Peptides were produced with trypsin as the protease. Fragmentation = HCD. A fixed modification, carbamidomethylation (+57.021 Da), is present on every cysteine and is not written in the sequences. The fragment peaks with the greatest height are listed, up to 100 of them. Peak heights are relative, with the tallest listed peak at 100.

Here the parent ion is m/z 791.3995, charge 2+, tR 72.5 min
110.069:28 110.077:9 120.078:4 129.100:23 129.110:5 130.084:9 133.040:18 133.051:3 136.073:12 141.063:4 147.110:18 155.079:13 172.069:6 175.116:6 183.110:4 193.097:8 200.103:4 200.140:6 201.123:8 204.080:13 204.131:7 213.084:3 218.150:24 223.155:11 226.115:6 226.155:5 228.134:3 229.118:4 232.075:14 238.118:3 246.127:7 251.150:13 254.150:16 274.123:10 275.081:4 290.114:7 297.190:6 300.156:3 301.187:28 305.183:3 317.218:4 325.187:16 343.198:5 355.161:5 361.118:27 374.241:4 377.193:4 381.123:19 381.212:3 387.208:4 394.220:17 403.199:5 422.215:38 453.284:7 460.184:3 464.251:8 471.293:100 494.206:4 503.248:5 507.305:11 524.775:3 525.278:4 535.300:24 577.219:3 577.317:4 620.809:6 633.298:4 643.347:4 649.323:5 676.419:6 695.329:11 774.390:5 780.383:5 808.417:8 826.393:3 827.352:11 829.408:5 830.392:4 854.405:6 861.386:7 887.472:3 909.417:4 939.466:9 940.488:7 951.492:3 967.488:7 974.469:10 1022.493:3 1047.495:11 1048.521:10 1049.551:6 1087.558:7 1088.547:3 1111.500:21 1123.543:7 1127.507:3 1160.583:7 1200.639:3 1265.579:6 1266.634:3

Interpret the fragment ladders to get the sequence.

With m/z 791.3995 and charge 2+, the precursor has a neutral mass of 1580.784 Da.

For the y series, read from the C-terminus and start from water plus a proton (19.018):
y1 147.110: +128.092 = K
y2 218.150: +71.040 = A
y3 317.218: +99.068 = V
y4 374.241: +57.023 = G
y5 471.293: +97.052 = P
y7 643.347: +172.054 = maybe D + G; order not shown
y8 774.390: +131.043 = M
y9 887.472: +113.082 = L/I
y10 1047.495: +160.023 = C(+57.02)
y11 1160.583: +113.088 = L/I
What remains between the final y ion and the whole peptide (MH+)? 421.21 = a gap, not read here

Reading the b ions from the N-terminus, with a proton (1.007) as the start:
b2 172.069: +171.062 = maybe G + N; order not shown
b4 422.215: +250.146 = maybe H + L/I; order not shown
b5 535.300: +113.085 = L/I
b6 695.329: +160.029 = C(+57.02)
b7 808.417: +113.088 = L/I
b8 939.466: +131.049 = M
b10 1111.500: +172.034 = maybe D + G; order not shown
b12 1265.579: +154.079 = maybe G + P; order not shown
Subtract the last b ion from the whole peptide (MH+, less water): 298.20 = a gap, not read here

Reading, N- to C-terminus: <171.062><250.146>LCLM<172.034>PGVAK (unresolved stretches are given as masses). I and L are not distinguished.

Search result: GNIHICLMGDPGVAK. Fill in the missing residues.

GN accounts for the 171.062 gap (calc. 171.064).
IH accounts for the 250.146 gap (calc. 250.143).
GD accounts for the 172.034 gap (calc. 172.048).
The whole peptide comes to 1580.780 Da, against 1580.784 measured.

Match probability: 99%
Peaks accounted for: 110.069 -> imm. H; 147.110 -> y_1; 172.069 -> b_2; 200.140 -> y_2-H2O; 201.123 -> y_2-NH3; 218.150 -> y_2; 228.134 -> GVA internal; 254.150 -> PGV internal; 317.218 -> y_3; 325.187 -> PGVA internal; 374.241 -> y_4; 387.208 -> ICL internal; 394.220 -> a_4; 422.215 -> b_4; 471.293 -> y_5; 507.305 -> a_5; 535.300 -> b_5; 633.298 -> b_12(2+); 643.347 -> y_7; 649.323 -> y_12(2+); 695.329 -> b_6; 774.390 -> y_8; 808.417 -> b_7; 887.472 -> y_9; 939.466 -> b_8; 1047.495 -> y_10; 1111.500 -> b_10; 1160.583 -> y_11; 1265.579 -> b_12
Another precursor seems to contribute: CAEVTLEGQMYPGK, charge 2, m/z 791.86; its peaks: 232.075 -> b_2; 301.187 -> y_3; 361.118 -> b_3; 460.184 -> b_4; 464.251 -> y_4; 909.417 -> y_8; 1022.493 -> y_9; 1123.543 -> y_10